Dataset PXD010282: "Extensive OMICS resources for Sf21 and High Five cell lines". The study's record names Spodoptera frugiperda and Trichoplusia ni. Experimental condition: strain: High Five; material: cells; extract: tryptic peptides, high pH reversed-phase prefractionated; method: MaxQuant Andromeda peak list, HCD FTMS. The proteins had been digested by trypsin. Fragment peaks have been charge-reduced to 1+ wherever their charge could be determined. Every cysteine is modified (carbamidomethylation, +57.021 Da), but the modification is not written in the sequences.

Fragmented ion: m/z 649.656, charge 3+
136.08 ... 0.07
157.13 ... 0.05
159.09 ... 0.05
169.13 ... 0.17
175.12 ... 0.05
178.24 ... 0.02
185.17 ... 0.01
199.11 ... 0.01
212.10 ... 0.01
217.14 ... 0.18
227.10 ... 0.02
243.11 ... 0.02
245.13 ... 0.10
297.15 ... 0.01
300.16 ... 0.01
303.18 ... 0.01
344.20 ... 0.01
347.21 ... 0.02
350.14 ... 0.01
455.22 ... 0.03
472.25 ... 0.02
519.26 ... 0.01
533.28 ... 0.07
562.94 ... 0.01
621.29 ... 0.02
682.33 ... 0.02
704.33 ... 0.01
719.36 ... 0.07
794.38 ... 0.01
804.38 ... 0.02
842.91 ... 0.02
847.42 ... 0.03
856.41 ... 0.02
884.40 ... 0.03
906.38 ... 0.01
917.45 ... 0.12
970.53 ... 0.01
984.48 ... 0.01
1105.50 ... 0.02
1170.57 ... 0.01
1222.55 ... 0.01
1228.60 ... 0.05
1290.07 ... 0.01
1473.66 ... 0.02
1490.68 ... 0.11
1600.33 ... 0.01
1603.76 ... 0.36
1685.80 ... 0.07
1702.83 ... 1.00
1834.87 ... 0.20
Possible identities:
  LMVINRDEEQWWTAR (99%)
Modified residues: none; Chemical formula: C86H131N25O25S; Monoisotopic mass: 1945.9469 Da; Share of listed intensity explained: 72%; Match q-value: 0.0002
Assignments:
* 159.09 = immonium W
* 175.12 = y(1)
* 217.14 = a(2)
* 245.13 = b(2)
* 344.20 = b(3)
* 347.21 = y(3)
* 533.28 = y(4)
* 719.36 = y(5)
* 842.91 = y(13)-18^2
* 847.42 = y(6)
* 917.45 = y(14)^2
* 1105.50 = y(8)
* 1228.60 = b(10)
* 1473.66 = y(11)-17
* 1490.68 = y(11)
* 1603.76 = y(12)
* 1685.80 = y(13)-17
* 1702.83 = y(13)